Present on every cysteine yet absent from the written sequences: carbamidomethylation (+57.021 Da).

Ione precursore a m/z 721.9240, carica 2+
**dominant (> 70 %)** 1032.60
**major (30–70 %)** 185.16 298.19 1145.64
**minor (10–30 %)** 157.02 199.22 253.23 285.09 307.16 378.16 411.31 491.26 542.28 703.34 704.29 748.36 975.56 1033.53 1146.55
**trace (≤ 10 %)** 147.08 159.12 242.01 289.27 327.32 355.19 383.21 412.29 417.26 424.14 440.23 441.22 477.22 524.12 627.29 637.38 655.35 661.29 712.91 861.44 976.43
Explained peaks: y1 +K at 147.08 | y2 +C at 307.16 | y3 +A at 378.16 | y4 +L at 491.26 | y6 +GL at 661.29 | y7 +S at 748.36 | y8 +I at 861.44 | y10 +GG at 975.56 | y11 +G at 1032.60 | y12 +I at 1145.64 | b2 +IA at 185.16 | b3 +I at 298.19 | b4 +I at 411.31 | y2-H2O at 289.27 | a2 at 157.02 | a4 at 383.21 | a5 at 440.23 | prec-H2O²⁺ at 712.91 | y10 isotope at 976.43 | y11 isotope at 1033.53 | y12 isotope at 1146.55
Matches:
* IAIIGGGISGLLACK - confident
Modified residues: only the fixed ones
Chemical formula: C64H115N17O18S
Calculated mass: 1441.8327 Da
Mass error: +0.5 ppm
Bonds covered: 11 of 14
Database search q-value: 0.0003
Neutral mass: 1441.833 Da
Residues the ladder does not order: I1-A2, G10-L11

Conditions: The specimen is from Solanum lycopersicum. Plastoglobules were isolated from chloroplasts of mature green tomato fruit and chromoplasts of ripe red fruit. Their proteomes were compared to test whether chromoplast plastoglobules act as a carotenoid biosynthesis platform. Two independent biological replicates were analysed per plastid type. Sample details: strain: Micro-Tom; material: fruit plastoglobules. The protease here was trypsin. Measurements were performed with Orbitrap Exploris 480 as the instrument. Fragment masses are of low resolution, good to about 0.5 m/z.